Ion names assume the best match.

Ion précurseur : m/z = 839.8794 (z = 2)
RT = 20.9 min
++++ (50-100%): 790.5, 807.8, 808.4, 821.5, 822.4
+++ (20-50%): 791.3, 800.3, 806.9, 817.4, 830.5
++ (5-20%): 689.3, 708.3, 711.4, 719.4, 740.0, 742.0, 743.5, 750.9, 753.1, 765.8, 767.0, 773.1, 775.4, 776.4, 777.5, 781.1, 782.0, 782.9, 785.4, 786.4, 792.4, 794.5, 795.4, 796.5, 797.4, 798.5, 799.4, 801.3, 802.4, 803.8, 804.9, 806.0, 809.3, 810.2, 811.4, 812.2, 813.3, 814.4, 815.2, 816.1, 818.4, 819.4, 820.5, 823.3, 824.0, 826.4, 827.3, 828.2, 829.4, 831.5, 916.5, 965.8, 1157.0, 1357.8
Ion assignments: 689.3: y5, 817.4: y6 +Q, 916.5: y7 +V, 740.0: y12^2+, 1357.8: b12, 800.3: y6-NH3, 830.5: parent-H2O^2+, 801.3: y6-NH3 13C, 818.4: y6 13C
Candidates:
  SLSESMQVQTHEM[+15.9949]R - 90%
Modifications: oxidation on M13; Calculated mass: 1677.7451 Da; Bond coverage: 5 of 13; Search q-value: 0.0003; Protein's organism: Chlamydomonas reinhardtii; Neutral mass: 1677.744 Da; Order not shown by the fragments: S1-L2, S3-Q7, T10-E12, M13-R14

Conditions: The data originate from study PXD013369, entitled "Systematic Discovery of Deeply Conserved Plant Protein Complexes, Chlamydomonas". The sample comes from Chlamydomonas reinhardtii. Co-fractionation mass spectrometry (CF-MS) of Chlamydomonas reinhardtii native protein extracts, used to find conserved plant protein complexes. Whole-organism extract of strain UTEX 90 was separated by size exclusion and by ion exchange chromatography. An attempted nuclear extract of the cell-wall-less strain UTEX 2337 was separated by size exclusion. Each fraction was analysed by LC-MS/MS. Conditions of this sample: run type: fraction series; material: whole cells; fraction: 50. Protease: trypsin. Tandem mass spectra were obtained by CID. Fragment tolerance: 0.5 m/z.